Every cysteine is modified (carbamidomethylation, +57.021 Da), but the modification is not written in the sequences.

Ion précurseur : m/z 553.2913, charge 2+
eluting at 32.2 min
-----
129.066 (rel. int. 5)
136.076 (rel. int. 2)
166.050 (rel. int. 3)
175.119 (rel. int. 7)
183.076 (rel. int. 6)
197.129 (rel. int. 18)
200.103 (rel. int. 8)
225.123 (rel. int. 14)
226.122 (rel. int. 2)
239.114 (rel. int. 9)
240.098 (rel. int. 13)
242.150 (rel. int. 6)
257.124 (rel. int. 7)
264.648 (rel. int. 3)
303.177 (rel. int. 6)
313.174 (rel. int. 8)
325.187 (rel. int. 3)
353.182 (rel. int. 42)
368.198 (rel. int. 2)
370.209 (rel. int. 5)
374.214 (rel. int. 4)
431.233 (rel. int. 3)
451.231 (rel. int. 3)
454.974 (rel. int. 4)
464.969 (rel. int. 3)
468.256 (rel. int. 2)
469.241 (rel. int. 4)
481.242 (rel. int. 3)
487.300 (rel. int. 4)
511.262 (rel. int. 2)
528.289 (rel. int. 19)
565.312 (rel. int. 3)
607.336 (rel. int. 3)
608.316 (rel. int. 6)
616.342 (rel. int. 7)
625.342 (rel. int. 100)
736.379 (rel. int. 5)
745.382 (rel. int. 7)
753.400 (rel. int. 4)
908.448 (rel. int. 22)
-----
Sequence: [Gln->pyro-Glu]-QLQQPPQQR
Confidence: 0.99
Also possible: none found
PTMs: cyclisation to pyroglutamate on the N-terminus
Calculated mass: 1104.5676 Da
Matched intensity: 69%
Taxon: Homo sapiens
Precursor neutral mass: 1104.568 Da
Residues whose order the peaks leave open: Q1-L2
Peak identities:
625.342  y5+
353.182  b3+
528.289  y4+
197.129  a2+
225.123  b2+
313.174  y5++
257.124  internal-QQ
175.119  y1+
608.316  y5-NH3+
242.150  internal-LQ
303.177  y2+
736.379  y6-NH3+
370.209  internal-LQQ
753.400  y6+
481.242  b4+
451.231  internal-QQPP
431.233  y3+
325.187  a3+
264.648  y4++
511.262  y4-NH3+

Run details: The sample under study is from Homo sapiens. Fragmentation was carried out by HCD.